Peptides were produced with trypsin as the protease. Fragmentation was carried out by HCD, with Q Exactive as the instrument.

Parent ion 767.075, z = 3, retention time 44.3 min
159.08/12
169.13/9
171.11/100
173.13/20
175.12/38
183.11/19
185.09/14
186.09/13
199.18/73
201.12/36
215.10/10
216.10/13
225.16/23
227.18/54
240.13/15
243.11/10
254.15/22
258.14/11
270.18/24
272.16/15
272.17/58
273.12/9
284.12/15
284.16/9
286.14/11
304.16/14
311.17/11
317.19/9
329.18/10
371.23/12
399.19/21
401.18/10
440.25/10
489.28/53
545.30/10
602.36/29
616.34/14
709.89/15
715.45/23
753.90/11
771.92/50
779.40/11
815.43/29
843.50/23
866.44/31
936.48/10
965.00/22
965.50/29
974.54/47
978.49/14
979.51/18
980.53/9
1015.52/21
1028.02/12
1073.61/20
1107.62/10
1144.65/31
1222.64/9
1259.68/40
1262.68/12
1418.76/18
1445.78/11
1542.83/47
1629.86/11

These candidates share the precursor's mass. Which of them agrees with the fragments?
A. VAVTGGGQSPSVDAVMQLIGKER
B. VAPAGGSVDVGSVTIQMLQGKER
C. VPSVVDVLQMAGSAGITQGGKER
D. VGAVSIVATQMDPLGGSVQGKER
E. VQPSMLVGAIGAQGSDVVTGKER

A: VAVTGGGQSPSVDAVMQLIGKER. How many b and y ions does each candidate match? 21 for A, 4 for B, 4 for C, 3 for D and 3 for E.

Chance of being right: 99%
Annotation: 159.08 -> int(TG), 171.11 -> b2, 173.13 -> int(VT-CO), 175.12 -> y1, 183.11 -> int(VT-H2O), 185.09 -> int(SP), 186.09 -> int(GQ), 199.18 -> int(LI-CO), 201.12 -> int(VT), 215.10 -> int(VD), 216.10 -> int(QS), 227.18 -> int(LI), 240.13 -> int(KE-H2O), 243.11 -> int(GGQ), 254.15 -> int(AVT-H2O), 258.14 -> int(KE), 270.18 -> b3, 272.16 -> int(AVT), 273.12 -> int(GQS), 284.16 -> int(PSV), 286.14 -> int(VDA), 304.16 -> y2, 329.18 -> int(AVTG), 371.23 -> b4, 399.19 -> int(PSVD), 489.28 -> y4, 602.36 -> y5, 715.45 -> y6, 771.92 -> y14++, 815.43 -> y15++, 843.50 -> y7, 936.48 -> y18++, 965.00 -> y19++, 965.50 -> y19++ isotope, 974.54 -> y8, 1015.52 -> y20++, 1073.61 -> y9, 1144.65 -> y10, 1259.68 -> y11, 1445.78 -> y13, 1542.83 -> y14, 1629.86 -> y15